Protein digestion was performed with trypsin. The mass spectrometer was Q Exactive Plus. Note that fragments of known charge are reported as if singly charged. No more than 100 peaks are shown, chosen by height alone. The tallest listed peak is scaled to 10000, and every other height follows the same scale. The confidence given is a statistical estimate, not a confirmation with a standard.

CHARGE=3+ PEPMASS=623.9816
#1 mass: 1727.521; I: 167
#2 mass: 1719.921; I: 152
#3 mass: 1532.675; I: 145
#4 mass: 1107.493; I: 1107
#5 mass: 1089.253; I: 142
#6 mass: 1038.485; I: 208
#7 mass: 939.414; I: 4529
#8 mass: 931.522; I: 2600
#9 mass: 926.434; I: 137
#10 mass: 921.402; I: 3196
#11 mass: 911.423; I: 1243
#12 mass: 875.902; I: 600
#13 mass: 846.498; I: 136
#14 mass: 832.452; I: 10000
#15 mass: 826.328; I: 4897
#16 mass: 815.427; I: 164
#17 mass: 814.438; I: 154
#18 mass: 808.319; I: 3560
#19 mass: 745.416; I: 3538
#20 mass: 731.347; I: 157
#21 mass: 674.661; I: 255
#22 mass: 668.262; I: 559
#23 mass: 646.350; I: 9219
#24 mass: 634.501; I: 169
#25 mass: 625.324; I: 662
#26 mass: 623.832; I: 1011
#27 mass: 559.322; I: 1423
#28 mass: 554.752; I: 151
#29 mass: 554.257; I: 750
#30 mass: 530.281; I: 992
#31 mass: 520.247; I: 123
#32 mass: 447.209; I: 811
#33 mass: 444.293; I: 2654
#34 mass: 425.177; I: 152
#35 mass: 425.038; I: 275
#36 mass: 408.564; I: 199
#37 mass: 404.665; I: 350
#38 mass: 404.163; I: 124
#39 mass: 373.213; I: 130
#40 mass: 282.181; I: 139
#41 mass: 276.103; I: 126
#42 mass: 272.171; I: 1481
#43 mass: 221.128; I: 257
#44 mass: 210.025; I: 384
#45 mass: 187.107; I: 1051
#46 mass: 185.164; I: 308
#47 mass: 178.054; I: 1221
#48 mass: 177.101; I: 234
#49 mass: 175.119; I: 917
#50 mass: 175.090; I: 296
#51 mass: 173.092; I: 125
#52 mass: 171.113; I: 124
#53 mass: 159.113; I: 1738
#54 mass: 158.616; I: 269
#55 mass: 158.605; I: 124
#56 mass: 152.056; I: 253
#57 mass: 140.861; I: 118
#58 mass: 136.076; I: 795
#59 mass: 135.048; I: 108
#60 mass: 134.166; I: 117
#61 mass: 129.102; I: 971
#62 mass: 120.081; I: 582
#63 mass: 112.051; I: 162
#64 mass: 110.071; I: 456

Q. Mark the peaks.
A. {"175.119": "y1 +R", "444.293": "y4 +GVI", "559.322": "y5 +D", "646.350": "y6 +S", "745.416": "y7 +V", "373.213": "y7++", "832.452": "y8 +S", "931.522": "y9 +V", "425.177": "b4", "668.262": "b6 +NE", "826.328": "b8 +GT", "939.414": "b9 +I", "1038.485": "b10 +V", "814.438": "y8-H2O", "815.427": "y8-NH3", "808.319": "b8-H2O", "404.665": "b8-H2O++", "921.402": "b9-H2O", "554.257": "b11-H2O++", "554.752": "b11-NH3++", "911.423": "a9", "159.113": "int. VS-CO", "187.107": "int. VS", "110.071": "imm H"}

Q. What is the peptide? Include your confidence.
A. {"SEAHNEGTIVSVSDGVIR": "99%"}